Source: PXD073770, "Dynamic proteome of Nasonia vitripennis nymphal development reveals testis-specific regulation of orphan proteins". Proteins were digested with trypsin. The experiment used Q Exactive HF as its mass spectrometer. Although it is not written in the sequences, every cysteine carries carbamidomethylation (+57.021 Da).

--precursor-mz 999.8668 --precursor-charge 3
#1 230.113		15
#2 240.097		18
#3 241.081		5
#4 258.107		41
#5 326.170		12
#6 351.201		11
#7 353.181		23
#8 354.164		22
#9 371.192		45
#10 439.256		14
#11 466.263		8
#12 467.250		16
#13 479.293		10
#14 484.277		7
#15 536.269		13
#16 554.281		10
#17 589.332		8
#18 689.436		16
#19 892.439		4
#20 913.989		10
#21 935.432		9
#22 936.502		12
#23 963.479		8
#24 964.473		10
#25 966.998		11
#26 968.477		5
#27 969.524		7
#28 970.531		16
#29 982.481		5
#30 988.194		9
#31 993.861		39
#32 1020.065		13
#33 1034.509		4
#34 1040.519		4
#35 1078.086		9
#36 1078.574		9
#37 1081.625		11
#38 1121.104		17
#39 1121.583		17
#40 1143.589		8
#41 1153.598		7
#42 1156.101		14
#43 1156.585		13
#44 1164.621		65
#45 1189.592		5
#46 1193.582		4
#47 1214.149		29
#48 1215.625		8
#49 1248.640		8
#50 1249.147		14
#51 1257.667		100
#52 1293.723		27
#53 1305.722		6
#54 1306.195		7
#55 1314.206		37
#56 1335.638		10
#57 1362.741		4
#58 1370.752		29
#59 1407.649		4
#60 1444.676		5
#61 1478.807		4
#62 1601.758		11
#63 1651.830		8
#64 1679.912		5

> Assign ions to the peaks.
- y3+ +FGK, 351.201
- y4+ +K, 479.293
- y6+ +PI, 689.436
- y9+ +KYT, 1081.625
- y11+ +PD, 1293.723
- y13+ +GK, 1478.807
- y15+ +SN, 1679.912
- y16++ +F, 913.989
- y17++ +L, 970.531
- y18++ +V, 1020.065
- y20++ +SD, 1121.104
- y21++ +S, 1164.621
- y22++ +V, 1214.149
- y23++ +S, 1257.667
- y24++ +I, 1314.206
- y25++ +I, 1370.752
- b2+ +QE, 258.107
- b3+ +I, 371.192
- b4+ +I, 484.277
- y8-NH3+, 936.502
- y21-NH3++, 1156.101
- y23-H2O++, 1248.640
- y23-NH3++, 1249.147
- b2-H2O+, 240.097
- b2-NH3+, 241.081
- b3-H2O+, 353.181
- b3-NH3+, 354.164
- b4-H2O+, 466.263
- b4-NH3+, 467.250
- b5-NH3+, 554.281
- b10-H2O+, 1040.519
- b11-H2O+, 1153.598
- a2+, 230.113
- prec-H2O+++, 993.861

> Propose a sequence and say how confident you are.
QEIISVSSDVLFSNGKPDKYTPIKFGK, probability 0.99

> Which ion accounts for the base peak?
Peak at m/z 1257.667, assigned y23++: the last 23 residues (SVSSDVLFSNGKPDKYTPIKFGK), charge 2+.

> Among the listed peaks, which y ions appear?
y3, y4, y6, y9, y11, y13, y15, y16, y17, y18, y20, y21, y22, y23, y24 and y25.